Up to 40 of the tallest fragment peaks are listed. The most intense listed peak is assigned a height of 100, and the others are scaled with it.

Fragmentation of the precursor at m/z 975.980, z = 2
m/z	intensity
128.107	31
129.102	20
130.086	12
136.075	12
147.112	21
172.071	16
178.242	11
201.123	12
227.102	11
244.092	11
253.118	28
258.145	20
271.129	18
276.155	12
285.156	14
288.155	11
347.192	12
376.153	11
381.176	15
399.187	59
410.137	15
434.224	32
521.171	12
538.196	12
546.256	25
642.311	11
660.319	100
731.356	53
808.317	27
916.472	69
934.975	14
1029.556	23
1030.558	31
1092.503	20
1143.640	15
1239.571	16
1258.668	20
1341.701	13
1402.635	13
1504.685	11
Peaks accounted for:
147.112 → y1 +K
276.155 → y2 +E
347.192 → y3 +A
434.224 → y4 +S
660.319 → y6 +PE
731.356 → y7 +A
916.472 → y9 +GK
1029.556 → y10 +I
1092.503 → b9
130.086 → y1-NH3
258.145 → y2-H2O
642.311 → y6-H2O
129.102 → a1
227.102 → internal-PE
244.092 → internal-DQ
376.153 → internal-M[+15.9949]DL
410.137 → internal-FM[+15.9949]D
538.196 → internal-DQFM[+15.9949]
Rank 1: [+43.0058]-LDQFM[+15.9949]DLIGKAPESAEK
Confidence: 85%
Modified residues: carbamylation on the N-terminus and oxidation on M5
Theoretical neutral mass: 1949.9404 Da
Intensity explained: 52%
Backbone bonds with an ion: 9 of 16
Residues the ladder does not order: L1-L7, P12-E13

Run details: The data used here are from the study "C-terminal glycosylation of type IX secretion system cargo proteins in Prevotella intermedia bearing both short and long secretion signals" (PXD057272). In terms of species, the sample is from Prevotella intermedia ATCC 25611 = DSM 20706. Sample conditions: strain: ATCC 25611; medium: brain-heart infusion and tryptic soy broth with hemin, vitamin K and cysteine; time: 24 h growth. Proteolytic enzyme: trypsin. Measured on Orbitrap Fusion Lumos.